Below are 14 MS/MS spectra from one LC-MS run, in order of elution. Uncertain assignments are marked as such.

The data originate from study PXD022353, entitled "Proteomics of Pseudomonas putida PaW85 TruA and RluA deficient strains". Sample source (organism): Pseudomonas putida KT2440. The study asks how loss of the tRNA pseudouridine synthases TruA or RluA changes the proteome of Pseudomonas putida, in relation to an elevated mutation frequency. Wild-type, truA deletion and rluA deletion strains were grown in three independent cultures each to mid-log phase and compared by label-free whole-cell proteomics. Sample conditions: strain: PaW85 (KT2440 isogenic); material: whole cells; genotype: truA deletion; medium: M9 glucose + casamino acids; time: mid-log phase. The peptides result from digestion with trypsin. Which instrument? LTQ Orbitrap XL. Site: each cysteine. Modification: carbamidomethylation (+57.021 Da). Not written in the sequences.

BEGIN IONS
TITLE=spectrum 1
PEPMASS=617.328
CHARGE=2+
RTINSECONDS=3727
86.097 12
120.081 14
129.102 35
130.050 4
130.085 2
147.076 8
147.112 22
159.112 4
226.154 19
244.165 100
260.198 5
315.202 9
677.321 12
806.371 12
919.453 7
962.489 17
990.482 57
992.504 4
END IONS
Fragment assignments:
  147.112 y(1)+
  244.165 y(2)+
  315.202 y(3)+
  677.321 b(5)+
  806.371 b(6)+
  919.453 b(7)+
  990.482 b(8)+
  129.102 y(1)-H2O+
  130.085 y(1)-NH3+
  226.154 y(2)-H2O+
  962.489 a(8)+
  86.097 immonium L/I
Call: EIYRN(+0.98)EIAPK
Certainty: strong
Chemical formula: C55H88N14O18; Cleavages seen: 5 of 9

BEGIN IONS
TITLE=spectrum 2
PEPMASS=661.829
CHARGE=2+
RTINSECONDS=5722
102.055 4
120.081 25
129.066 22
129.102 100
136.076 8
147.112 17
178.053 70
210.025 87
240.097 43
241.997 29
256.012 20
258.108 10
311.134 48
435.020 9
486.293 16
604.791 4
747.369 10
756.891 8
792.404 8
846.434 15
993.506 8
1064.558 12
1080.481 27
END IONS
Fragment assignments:
  147.112 y(1)+
  486.293 y(4)+
  747.369 y(6)+
  846.434 y(7)+
  993.506 y(8)+
  258.108 b(2)+
  129.102 y(1)-H2O+
  240.097 b(2)-H2O+
  311.134 b(3)-H2O+
  102.055 a(1)+
  120.081 immonium F
Call: EQAFVM(+15.99)NPEIK via the M+1 peak
Certainty: very strong
Chemical formula: C58H92N14O19S; Cleavages seen: 6 of 10

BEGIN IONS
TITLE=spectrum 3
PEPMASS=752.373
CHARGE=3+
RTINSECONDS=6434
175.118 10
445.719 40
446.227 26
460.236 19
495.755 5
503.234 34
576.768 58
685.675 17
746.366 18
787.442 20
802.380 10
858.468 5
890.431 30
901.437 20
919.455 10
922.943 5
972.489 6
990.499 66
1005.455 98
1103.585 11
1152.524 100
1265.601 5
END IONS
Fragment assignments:
  175.118 y(1)+
  890.431 y(8)+
  445.719 y(8)++
  1005.455 y(9)+
  503.234 y(9)++
  1152.524 y(10)+
  576.768 y(10)++
  1265.601 y(11)+
  922.943 y(17)++
  685.675 y(19)+++
  919.455 b(9)+
  460.236 b(9)++
  990.499 b(10)+
  495.755 b(10)++
  1103.585 b(11)+
  802.380 b(8)-H2O+
  972.489 b(10)-H2O+
  746.366 p-H2O+++
Call: EAPLHASNVAIFN(+0.98)GETNKADR
Certainty: strong
Chemical formula: C96H151N29O34; Cleavages seen: 8 of 20

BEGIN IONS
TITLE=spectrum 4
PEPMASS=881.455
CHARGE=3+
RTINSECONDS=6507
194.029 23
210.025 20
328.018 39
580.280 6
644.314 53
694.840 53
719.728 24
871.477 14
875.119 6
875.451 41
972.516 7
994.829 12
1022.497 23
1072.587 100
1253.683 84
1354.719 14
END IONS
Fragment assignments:
  871.477 y(8)+
  972.516 y(9)+
  1253.683 y(12)+
  1354.719 y(13)+
  1022.497 b(9)+
  580.280 b(10)++
  644.314 b(11)++
  694.840 b(12)++
  875.119 p-H2O+++
  875.451 p-NH3+++
Call: ARPQSGYYVHQTPALTAQTPDIAR via the M+1 peak
Certainty: strong
Chemical formula: C116H181N35O36; Cleavages seen: 6 of 23

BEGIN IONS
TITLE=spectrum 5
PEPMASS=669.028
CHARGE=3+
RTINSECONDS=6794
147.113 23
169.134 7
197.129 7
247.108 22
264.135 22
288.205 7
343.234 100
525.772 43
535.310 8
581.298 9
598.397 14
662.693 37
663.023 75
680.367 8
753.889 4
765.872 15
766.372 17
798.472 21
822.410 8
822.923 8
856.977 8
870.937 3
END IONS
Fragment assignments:
  147.113 y(1)+
  343.234 y(3)+
  598.397 y(6)+
  798.472 y(8)+
  856.977 y(16)++
  765.872 b(14)-H2O++
  766.372 b(14)-NH3++
  822.410 b(15)-H2O++
  870.937 b(16)-H2O++
  264.135 a(2)+
  662.693 p-H2O+++
  663.023 p-NH3+++
  169.134 internal-PV-CO
  197.129 internal-PV
Call: QYADKTKEELAEAAIPVK via the M+1 peak
Certainty: moderate
Other candidates: QYADKTKEELEAAAIPVK via the M+1 peak - very weak

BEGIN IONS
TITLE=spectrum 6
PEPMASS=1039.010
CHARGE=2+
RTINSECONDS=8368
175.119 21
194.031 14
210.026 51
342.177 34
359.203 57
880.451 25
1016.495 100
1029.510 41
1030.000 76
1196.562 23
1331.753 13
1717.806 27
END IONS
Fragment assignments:
  175.119 y(1)+
  359.203 y(3)+
  880.451 y(8)+
  1196.562 b(10)+
  1717.806 b(15)+
  342.177 y(3)-NH3+
  1029.510 p-H2O++
  1030.000 p-NH3++
Call: TYRNYANLAESYSAIPSR via the M+1 peak
Certainty: weak

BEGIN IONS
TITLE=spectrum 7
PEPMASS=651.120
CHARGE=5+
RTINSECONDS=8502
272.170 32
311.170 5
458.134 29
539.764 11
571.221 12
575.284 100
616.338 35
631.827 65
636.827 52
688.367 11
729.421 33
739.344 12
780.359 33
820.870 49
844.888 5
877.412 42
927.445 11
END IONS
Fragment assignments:
  636.827 y(10)++
  780.359 y(13)++
  844.888 y(14)++
  539.764 b(9)++
  575.284 b(10)++
  631.827 b(11)++
  688.367 b(12)++
Call: HLEERGDQLAIIWEGDDPSEHRNITYR via the M+2 peak
Certainty: strong
Chemical formula: C140H213N43O47; Cleavages seen: 7 of 26

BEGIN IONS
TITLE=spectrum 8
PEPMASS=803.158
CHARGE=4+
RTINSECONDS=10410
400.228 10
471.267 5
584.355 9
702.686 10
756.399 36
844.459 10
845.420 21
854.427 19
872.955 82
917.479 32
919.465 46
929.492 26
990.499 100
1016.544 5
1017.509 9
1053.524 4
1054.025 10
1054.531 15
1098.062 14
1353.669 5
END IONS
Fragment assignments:
  400.228 y(4)+
  471.267 y(5)+
  584.355 y(6)+
  756.399 y(8)+
  919.465 y(9)+
  990.499 y(10)+
  1016.544 b(9)+
  854.427 b(15)++
  1053.524 b(19)++
  702.686 b(19)+++
  845.420 b(15)-H2O++
  1054.025 b(19)++ 13C
  1054.531 b(19)++ 13C2
Call: HVSQVTQHVTLFNDTVANNIAYGDLAGAPR via the M+1 peak
Certainty: strong
Chemical formula: C140H218N42O45; Cleavages seen: 9 of 29

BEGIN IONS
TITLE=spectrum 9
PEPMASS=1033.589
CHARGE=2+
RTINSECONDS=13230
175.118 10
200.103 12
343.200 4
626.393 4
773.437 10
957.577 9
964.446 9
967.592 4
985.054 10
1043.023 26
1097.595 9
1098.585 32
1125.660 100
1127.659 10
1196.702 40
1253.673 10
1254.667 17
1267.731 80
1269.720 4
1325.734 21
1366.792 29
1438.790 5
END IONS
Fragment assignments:
  175.118 y(1)+
  1125.660 y(11)+
  1196.702 y(12)+
  1267.731 y(13)+
  1366.792 y(14)+
  343.200 b(3)+
  626.393 y(6)-H2O+
  200.103 internal-QA
Call: TIQADGLVAAPGLVDLGVSLR via the M+1 peak
Certainty: moderate
Other candidates: TLQADGLVAAPGLVDLGVSLR via the M+1 peak - very weak

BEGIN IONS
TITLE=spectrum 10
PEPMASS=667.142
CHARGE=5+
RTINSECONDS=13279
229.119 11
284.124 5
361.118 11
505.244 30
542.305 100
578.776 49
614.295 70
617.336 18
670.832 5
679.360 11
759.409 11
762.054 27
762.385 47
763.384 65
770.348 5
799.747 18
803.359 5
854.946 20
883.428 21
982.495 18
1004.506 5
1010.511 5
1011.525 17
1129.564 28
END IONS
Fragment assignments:
  542.305 y(6)+
  679.360 y(7)+
  505.244 y(10)++
  578.776 y(11)++
  614.295 y(12)++
  670.832 y(13)++
  854.946 y(17)++
  762.054 y(22)+++
  799.747 y(23)+++
  803.359 b(8)-H2O+
  229.119 internal-VE
  762.385 y(22)+++ 13C
Call: AVEGTEFSILNDAFKGPTLIAFSNEHPGAAAR via the M+1 peak
Certainty: strong
Chemical formula: C149H228N40O47; Cleavages seen: 9 of 31

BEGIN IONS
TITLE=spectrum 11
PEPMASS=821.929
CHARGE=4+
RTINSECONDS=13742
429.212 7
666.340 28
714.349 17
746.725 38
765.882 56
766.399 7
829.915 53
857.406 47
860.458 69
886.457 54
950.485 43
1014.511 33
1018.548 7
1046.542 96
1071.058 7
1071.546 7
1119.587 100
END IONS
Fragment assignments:
  1119.587 y(9)+
  666.340 y(11)++
  765.882 y(13)++
  829.915 y(14)++
  886.457 y(15)++
  950.485 y(16)++
  1014.511 y(17)++
  1071.058 y(18)++
  746.725 y(19)+++
  860.458 b(8)+
  1046.542 b(9)+
  1018.548 a(9)+
Call: GRFDLLSAWPLQQLQAQPDEDGRVFLQR via the M+1 peak
Certainty: strong
Chemical formula: C147H227N43O43; Cleavages seen: 10 of 27

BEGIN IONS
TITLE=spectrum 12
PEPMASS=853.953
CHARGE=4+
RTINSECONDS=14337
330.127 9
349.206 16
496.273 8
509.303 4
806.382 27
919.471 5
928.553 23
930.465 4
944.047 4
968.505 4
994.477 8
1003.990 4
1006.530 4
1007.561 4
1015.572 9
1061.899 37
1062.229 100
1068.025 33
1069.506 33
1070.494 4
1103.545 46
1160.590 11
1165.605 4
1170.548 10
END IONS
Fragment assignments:
  349.206 y(3)+
  496.273 y(4)+
  1069.506 y(9)+
  1170.548 y(10)+
  1003.990 y(17)++
  1068.025 y(19)++
  1103.545 y(20)++
  1061.899 y(30)+++
  994.477 y(8)-H2O+
  509.303 internal-PALAGV
  1062.229 y(30)+++ 13C
Call: VEPALAGVKDILAGALRLPNDQTGDCQLFTTK via the M+1 peak
Certainty: strong
Chemical formula: C149H247N41O48S; Cleavages seen: 8 of 31

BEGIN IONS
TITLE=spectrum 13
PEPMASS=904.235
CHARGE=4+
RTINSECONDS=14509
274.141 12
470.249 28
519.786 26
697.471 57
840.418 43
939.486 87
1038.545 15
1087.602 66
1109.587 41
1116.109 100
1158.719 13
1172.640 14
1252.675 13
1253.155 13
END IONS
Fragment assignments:
  697.471 y(6)+
  1158.719 y(10)+
  1087.602 y(20)++
  1116.109 y(21)++
  1172.640 y(22)++
  1252.675 y(23)++
  840.418 b(8)+
  939.486 b(9)+
  470.249 b(9)++
  1038.545 b(10)+
  519.786 b(10)++
  1109.587 b(11)+
Call: RGPITADEVVACLGPQSADLFSGLGYQIPLAIKR via the M+1 peak
Certainty: strong
Chemical formula: C161H262N44O48S; Cleavages seen: 9 of 33

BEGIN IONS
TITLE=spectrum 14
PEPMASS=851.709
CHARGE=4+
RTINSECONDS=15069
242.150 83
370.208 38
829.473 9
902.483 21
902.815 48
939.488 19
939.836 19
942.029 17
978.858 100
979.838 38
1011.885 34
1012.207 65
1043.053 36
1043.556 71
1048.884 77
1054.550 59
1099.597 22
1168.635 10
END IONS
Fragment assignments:
  942.029 y(18)++
  1043.053 y(20)++
  1099.597 y(21)++
  902.483 y(26)+++
  978.858 y(28)+++
  1011.885 y(29)+++
  1054.550 y(30)+++
  242.150 b(2)+
  370.208 b(3)+
  902.815 y(26)+++ 13C
  1043.556 y(20)++ 13C
Call: LQQVTQGLEAHLSDGSVIACDLVVSAIGLRPR via the M+1 peak
Certainty: weak